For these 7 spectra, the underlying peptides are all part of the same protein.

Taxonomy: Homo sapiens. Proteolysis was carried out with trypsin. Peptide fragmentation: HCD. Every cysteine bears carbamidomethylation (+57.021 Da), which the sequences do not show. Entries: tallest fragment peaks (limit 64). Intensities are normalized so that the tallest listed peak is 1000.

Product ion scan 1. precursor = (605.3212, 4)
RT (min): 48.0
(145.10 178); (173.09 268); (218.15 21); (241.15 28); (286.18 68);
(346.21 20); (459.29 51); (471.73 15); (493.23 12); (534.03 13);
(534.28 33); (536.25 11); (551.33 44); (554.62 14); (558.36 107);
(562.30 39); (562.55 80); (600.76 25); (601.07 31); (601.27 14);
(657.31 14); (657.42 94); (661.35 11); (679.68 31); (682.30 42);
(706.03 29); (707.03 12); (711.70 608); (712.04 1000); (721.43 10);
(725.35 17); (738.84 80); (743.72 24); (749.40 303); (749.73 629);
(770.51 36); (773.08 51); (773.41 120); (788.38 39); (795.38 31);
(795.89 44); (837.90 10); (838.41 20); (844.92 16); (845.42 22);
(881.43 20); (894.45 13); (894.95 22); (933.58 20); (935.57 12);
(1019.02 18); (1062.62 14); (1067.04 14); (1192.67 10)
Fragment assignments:
mz,ion
145.10,a2
173.09,b2
218.15,y2
286.18,b3
346.21,y3
459.29,y4
534.03,y18++++
534.28,y18++++ M+1
558.36,y5
562.30,y19++++
562.55,y19++++ M+1
601.07,precursor-NH3++++
657.42,y6
711.70,y18+++
712.04,y18+++ M+1
749.40,y19+++
749.73,y19+++ M+1
770.51,y7
773.08,y20+++
773.41,y20+++ M+1
881.43,b15++
933.58,y8
1062.62,y9
1067.04,y18++
Leading candidate: TALPNMDREAKEEYLVVIQAK
Estimated confidence: high, 99%

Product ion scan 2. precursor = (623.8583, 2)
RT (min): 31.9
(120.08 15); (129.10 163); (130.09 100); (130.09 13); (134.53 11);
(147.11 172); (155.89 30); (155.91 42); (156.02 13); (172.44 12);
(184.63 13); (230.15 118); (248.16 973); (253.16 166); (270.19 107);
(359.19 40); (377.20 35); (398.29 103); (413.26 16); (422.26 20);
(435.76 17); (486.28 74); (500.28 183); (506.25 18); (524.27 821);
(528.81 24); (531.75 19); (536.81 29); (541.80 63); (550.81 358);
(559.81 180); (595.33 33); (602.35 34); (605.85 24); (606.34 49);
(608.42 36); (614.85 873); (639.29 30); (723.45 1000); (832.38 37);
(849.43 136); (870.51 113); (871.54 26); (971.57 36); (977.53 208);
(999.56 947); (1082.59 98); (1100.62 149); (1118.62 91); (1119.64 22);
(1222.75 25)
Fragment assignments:
mz,ion
120.08,imm. F
129.10,y1-H2O
130.09,y1-NH3
147.11,y1
230.15,y2-H2O
248.16,y2
253.16,b2-NH3
270.19,b2
359.19,y3-H2O
377.20,y3
398.29,b3
435.76,b7++
500.28,b8++
506.25,y4-H2O
524.27,y4
541.80,b9-H2O++
550.81,b9++
608.42,b5
614.85,precursor-H2O++
639.29,y5
723.45,b6
849.43,y7
870.51,b7
971.57,a8
977.53,y8
999.56,b8
1082.59,b9-H2O
Leading candidate: LRKPLDFETK
Estimated confidence: high, 99%

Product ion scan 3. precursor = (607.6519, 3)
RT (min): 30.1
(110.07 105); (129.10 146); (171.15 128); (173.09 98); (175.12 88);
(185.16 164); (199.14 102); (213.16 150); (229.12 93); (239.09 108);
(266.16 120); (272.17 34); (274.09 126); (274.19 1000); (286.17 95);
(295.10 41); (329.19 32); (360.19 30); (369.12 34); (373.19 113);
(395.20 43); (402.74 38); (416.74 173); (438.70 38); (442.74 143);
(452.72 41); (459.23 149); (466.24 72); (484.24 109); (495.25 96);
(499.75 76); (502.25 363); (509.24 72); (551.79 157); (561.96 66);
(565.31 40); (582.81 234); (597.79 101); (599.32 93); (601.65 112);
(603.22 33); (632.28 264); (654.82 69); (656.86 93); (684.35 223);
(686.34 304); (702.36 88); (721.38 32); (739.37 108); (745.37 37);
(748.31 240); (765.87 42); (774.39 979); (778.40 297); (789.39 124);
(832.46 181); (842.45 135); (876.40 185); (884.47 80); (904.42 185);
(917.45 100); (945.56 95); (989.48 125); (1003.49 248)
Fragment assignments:
mz,ion
110.07,imm. H
175.12,y1
266.16,b2
274.19,y2
360.19,b6++
416.74,b7++
438.70,y7++
495.25,y8++
509.24,b4
551.79,y9++
599.32,y10-H2O++
601.65,precursor-H2O+++
656.86,y11++
721.38,y12++
748.31,y6
765.87,b13-NH3++
774.39,b13++
778.40,y13++
832.46,b7
842.45,y14++
876.40,y7
945.56,b8
989.48,y8
Leading candidate: HKNEPLIIKDDEDVR
Estimated confidence: high, 99%

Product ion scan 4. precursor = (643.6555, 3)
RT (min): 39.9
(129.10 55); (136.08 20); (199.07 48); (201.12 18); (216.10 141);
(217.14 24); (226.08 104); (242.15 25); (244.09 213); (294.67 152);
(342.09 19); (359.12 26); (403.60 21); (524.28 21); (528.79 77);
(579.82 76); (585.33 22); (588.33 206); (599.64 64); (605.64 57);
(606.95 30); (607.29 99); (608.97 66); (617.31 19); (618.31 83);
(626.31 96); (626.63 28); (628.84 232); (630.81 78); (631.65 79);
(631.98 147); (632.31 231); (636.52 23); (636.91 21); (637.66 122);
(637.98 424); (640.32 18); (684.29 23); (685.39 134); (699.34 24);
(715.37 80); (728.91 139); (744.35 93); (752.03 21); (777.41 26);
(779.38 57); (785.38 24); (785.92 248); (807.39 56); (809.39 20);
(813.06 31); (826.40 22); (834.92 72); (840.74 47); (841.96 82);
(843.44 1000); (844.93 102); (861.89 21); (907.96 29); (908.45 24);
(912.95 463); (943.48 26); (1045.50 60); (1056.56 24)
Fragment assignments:
mz,ion
201.12,internal SL
216.10,a2
226.08,b2-H2O
244.09,b2
342.09,b3-NH3
359.12,b3
524.28,y14+++
528.79,y9++
585.33,y10++
605.64,y16+++
607.29,y5
628.84,y11++
637.66,precursor-H2O+++
637.98,precursor-NH3+++
685.39,y12++
728.91,y13++
744.35,y6
777.41,y14-NH3++
785.92,y14++
834.92,y15-NH3++
843.44,y15++
907.96,y16++
943.48,y8
1056.56,y9
Leading candidate: NEDNSLSILAKHNGFNR
Estimated confidence: high, 99%

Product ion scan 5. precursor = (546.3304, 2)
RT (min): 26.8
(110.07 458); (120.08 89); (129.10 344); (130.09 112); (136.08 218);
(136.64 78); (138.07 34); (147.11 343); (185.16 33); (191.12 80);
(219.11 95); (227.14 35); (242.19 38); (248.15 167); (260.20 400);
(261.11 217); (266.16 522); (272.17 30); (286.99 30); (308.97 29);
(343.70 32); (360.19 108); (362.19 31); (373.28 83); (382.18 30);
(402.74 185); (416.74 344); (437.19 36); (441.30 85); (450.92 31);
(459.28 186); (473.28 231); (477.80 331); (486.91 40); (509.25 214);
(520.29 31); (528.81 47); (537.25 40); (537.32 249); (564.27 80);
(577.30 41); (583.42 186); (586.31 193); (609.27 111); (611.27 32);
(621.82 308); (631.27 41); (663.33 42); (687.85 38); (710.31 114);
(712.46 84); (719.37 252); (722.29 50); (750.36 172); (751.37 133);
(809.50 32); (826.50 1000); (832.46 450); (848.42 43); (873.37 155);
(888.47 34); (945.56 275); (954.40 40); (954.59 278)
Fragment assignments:
mz,ion
110.07,imm. H
129.10,y1-H2O
130.09,y1-NH3
147.11,y1
242.19,y2-H2O
248.15,b2-H2O
260.20,y2
266.16,b2
360.19,b6++
362.19,b3-H2O
373.28,y3
416.74,b7++
473.28,b8++
477.80,y8++
509.25,b4
537.32,precursor-H2O++
583.42,y5
712.46,y6
719.37,b6
826.50,y7
832.46,b7
945.56,b8
954.59,y8
Leading candidate: HKNEPLIIK
Estimated confidence: high, 99%

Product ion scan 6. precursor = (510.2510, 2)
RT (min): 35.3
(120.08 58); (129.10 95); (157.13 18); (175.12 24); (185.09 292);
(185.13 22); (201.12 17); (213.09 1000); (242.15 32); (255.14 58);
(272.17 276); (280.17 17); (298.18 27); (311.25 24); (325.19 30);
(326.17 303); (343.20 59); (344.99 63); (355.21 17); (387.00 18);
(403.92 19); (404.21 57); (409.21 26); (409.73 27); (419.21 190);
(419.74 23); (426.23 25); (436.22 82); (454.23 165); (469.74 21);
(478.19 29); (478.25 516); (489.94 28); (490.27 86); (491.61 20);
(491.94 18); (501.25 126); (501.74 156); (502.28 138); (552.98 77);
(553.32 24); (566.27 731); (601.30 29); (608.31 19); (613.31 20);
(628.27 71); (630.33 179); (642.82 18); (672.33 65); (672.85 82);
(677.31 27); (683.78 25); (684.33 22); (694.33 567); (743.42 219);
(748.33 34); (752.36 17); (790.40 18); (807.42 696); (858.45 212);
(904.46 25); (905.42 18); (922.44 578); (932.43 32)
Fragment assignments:
mz,ion
120.08,imm. F
175.12,y1
185.09,a2
213.09,b2
242.15,internal LQ
255.14,y2-NH3
272.17,y2
298.18,a3
326.17,b3
355.21,y3-CH4SO
404.21,y6++
419.21,y3
426.23,a4
436.22,b4-H2O
454.23,b4
478.25,precursor-CH4SO++
501.25,precursor-H2O++
501.74,precursor-NH3++
502.28,y4-CH4SO
566.27,y4
601.30,b5
630.33,y5-CH4SO
677.31,y5-NH3
684.33,b6-CH4SO
694.33,y5
743.42,y6-CH4SO
748.33,b6
790.40,y6-NH3
807.42,y6
858.45,y7-CH4SO
905.42,y7-NH3
922.44,y7
Leading candidate: PDLQFM[Oxidation]PR
Estimated confidence: high, 99%

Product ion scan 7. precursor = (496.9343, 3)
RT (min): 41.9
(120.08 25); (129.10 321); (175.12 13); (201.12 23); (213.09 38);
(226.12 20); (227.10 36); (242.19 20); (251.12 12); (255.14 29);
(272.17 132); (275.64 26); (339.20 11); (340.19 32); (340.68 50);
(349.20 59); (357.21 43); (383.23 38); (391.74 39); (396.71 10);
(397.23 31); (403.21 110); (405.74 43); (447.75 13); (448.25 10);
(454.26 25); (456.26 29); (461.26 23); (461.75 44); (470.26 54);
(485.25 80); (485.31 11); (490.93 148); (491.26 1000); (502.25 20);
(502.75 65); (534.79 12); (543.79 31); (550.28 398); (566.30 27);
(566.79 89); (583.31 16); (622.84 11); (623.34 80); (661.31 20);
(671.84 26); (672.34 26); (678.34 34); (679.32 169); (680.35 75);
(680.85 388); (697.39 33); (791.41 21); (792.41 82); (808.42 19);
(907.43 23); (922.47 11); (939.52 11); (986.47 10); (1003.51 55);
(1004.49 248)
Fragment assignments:
mz,ion
120.08,imm. F
175.12,y1
213.09,internal PD
226.12,b2-H2O
227.10,b2-NH3
242.19,internal IK
255.14,y2-NH3
272.17,y2
275.64,y4++
339.20,b3-H2O
340.19,b3-NH3
340.68,b6-NH3++
349.20,b6++
357.21,b3
396.71,y6++
397.23,b7-NH3++
403.21,y3
405.74,b7++
454.26,internal DIKP
461.26,b8-H2O++
461.75,b8-NH3++
470.26,b8++
485.31,b4
490.93,precursor-H2O+++
491.26,precursor-NH3+++
502.75,y8++
534.79,b9-H2O++
543.79,b9++
550.28,y4
566.79,y9++
623.34,y10++
671.84,y11-H2O++
672.34,y11-H2O++ M+1
679.32,y5
680.85,y11++
697.39,b6
792.41,y6
907.43,y7
939.52,b8
986.47,y8-H2O
1004.49,y8
Leading candidate: KDIKPDLQ[Deamidated]FMPR
Estimated confidence: high, 99%

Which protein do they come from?
Cadherin-8 (CDH8, P55286).

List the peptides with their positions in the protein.
TALPNMDREAKEEYLVVIQAK (227-247), LRKPLDFETK (339-348), NEDNSLSILAKHNGFNR (550-566), HKNEPLIIK (647-655), HKNEPLIIKDDEDVR (647-661), KDIKPDLQFMPR (698-709), PDLQFMPR (702-709).

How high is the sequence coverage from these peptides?
The peptides cover 75 of the 799 residues, i.e. 9%.